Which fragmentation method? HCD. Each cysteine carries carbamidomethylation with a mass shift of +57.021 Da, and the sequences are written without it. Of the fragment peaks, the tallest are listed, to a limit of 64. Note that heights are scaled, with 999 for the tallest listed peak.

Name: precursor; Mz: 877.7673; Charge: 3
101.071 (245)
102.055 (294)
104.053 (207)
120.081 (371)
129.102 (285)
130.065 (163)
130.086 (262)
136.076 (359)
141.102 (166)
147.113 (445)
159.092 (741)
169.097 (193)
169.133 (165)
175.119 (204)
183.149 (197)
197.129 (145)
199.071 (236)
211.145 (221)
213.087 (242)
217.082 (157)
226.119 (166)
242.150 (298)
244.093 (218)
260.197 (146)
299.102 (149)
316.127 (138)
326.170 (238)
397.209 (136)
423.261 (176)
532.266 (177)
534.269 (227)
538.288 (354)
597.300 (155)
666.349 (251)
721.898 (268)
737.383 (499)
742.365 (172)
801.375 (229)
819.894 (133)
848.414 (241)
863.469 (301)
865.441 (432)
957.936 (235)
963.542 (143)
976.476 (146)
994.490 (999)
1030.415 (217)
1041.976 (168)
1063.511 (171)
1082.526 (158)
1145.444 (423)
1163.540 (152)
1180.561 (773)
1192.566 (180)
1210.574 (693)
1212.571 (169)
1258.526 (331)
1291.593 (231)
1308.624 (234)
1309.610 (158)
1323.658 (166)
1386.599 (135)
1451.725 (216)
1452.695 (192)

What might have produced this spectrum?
{"LPLPQEAGGMSELQWEQAQDYLK": "99%"}

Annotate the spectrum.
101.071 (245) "Q immonium"
102.055 (294) "E immonium"
104.053 (207) "M immonium"
120.081 (371) "none"
129.102 (285) "y1-H2O"
130.065 (163) "none"
130.086 (262) "y1-NH3"
136.076 (359) "Y immonium"
141.102 (166) "none"
147.113 (445) "y1"
159.092 (741) "W immonium"
169.097 (193) "none"
169.133 (165) "none"
175.119 (204) "none"
183.149 (197) "a2"
197.129 (145) "none"
199.071 (236) "int. SE-H2O"
211.145 (221) "b2"
213.087 (242) "none"
217.082 (157) "int. SE"
226.119 (166) "int. PQ"
242.150 (298) "int. LQ"
244.093 (218) "int. QD"
260.197 (146) "y2"
299.102 (149) "none"
316.127 (138) "int. WE"
326.170 (238) "none"
397.209 (136) "none"
423.261 (176) "y3"
532.266 (177) "none"
534.269 (227) "none"
538.288 (354) "y4"
597.300 (155) "none"
666.349 (251) "y5"
721.898 (268) "none"
737.383 (499) "y6"
742.365 (172) "none"
801.375 (229) "none"
819.894 (133) "none"
848.414 (241) "y7-NH3"
863.469 (301) "b9"
865.441 (432) "y7"
957.936 (235) "none"
963.542 (143) "none"
976.476 (146) "none"
994.490 (999) "none"
1030.415 (217) "none"
1041.976 (168) "y18²⁺"
1063.511 (171) "b11-H2O"
1082.526 (158) "none"
1145.444 (423) "none"
1163.540 (152) "y9-NH3"
1180.561 (773) "y9"
1192.566 (180) "b12-H2O"
1210.574 (693) "b12"
1212.571 (169) "none"
1258.526 (331) "none"
1291.593 (231) "y10-NH3"
1308.624 (234) "y10"
1309.610 (158) "none"
1323.658 (166) "b13"
1386.599 (135) "none"
1451.725 (216) "b14"
1452.695 (192) "none"

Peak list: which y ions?
y1, y2, y3, y4, y5, y6, y7, y9, y10 and y18.

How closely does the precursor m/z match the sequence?
The computed m/z is 877.7635; the error is therefore +4.3 ppm.